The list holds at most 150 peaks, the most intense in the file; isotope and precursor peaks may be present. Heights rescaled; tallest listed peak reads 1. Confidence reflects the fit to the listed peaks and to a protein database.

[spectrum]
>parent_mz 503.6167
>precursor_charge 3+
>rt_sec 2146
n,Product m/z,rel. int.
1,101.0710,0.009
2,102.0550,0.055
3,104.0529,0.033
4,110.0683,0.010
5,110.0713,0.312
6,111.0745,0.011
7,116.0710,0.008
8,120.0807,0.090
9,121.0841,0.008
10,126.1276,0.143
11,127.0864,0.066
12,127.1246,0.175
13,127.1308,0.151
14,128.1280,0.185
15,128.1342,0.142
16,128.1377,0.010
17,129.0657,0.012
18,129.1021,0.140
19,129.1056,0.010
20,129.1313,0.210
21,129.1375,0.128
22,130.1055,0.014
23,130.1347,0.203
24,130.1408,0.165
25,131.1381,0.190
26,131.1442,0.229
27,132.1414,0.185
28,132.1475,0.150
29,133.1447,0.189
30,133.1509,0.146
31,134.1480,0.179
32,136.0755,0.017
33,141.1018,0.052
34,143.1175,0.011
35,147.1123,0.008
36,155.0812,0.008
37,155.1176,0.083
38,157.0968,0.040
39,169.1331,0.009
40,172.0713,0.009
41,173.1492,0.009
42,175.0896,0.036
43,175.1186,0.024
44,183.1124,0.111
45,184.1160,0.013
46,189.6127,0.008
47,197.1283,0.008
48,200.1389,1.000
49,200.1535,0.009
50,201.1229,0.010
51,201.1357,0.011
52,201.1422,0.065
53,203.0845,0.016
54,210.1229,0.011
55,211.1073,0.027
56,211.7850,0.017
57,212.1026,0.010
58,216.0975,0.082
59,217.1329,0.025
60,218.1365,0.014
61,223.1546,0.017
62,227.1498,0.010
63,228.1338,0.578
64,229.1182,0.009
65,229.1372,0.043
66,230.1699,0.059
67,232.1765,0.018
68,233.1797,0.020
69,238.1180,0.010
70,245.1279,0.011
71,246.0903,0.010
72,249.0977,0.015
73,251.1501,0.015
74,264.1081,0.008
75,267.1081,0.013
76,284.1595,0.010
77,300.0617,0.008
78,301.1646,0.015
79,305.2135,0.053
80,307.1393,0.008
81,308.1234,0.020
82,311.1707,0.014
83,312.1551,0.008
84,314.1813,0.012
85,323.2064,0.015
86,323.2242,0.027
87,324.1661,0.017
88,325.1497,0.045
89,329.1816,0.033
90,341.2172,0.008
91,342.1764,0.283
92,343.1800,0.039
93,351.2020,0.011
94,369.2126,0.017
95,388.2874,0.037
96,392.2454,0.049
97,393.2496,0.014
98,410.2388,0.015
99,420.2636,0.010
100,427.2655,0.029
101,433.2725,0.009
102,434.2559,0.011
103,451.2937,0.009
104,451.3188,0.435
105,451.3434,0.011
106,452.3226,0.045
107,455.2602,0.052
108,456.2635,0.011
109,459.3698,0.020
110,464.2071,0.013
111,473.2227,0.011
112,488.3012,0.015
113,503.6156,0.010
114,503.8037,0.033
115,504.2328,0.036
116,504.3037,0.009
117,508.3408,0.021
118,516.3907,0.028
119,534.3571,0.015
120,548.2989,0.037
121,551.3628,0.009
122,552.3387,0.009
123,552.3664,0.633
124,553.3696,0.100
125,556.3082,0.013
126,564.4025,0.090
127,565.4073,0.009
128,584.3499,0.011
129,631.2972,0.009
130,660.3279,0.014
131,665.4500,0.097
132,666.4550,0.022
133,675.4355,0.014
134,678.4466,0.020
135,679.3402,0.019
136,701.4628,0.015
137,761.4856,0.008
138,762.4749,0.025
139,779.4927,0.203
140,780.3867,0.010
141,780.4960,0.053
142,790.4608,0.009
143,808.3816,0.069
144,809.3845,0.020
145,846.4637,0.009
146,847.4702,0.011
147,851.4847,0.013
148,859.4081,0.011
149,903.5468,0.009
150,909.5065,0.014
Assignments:
immonium E 102.06
immonium M 104.05
immonium H 110.07
immonium H 13C 111.07
reporter 126.13
reporter 127.12
reporter 127.13
reporter 128.13
reporter 128.13
reporter 128.14
reporter 129.13
reporter 129.14
reporter 130.13
reporter 130.14
reporter 131.14
reporter 131.14
reporter 132.14
reporter 132.15
reporter 133.14
reporter 133.15
reporter 134.15
tag ion 305.21
b1 434.26
y1 451.32
y1 13C 452.32
b5(2+) 473.22
precursor(3+) 503.62
b2 548.30
y2 564.40
y2 13C 565.41
b3 679.34
y3 701.46
a4 780.39
b4 808.38
b4 13C 809.38
Possible identities:
- [TMTpro]-ENMEHLK[TMTpro], probability 98%
PTMs: a TMTpro tag on the N-terminus and a TMTpro tag on K7
Formula: C53[13C]14H111N13[15N]4O19S
Error: -2.1 ppm
Share of listed intensity explained: 43%
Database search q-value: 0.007
Protein: Structural maintenance of chromosomes protein 6 (SMC6, Q96SB8)
Position in protein: 764-770
Observed mass: 1507.828 Da

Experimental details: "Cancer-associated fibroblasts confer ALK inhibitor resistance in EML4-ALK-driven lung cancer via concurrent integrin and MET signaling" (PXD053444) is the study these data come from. Derived from Homo sapiens. Recorded for this sample: run type: fraction series; extract: whole proteome (no phospho-enrichment); tmt channels: vehicle (DMSO) or ALK inhibitor (AL1), monoculture or coculture with fibroblasts, 4 replicates each; fraction: 11. Digest: trypsin. Instrument used: Q Exactive. Fragmentation used: HCD.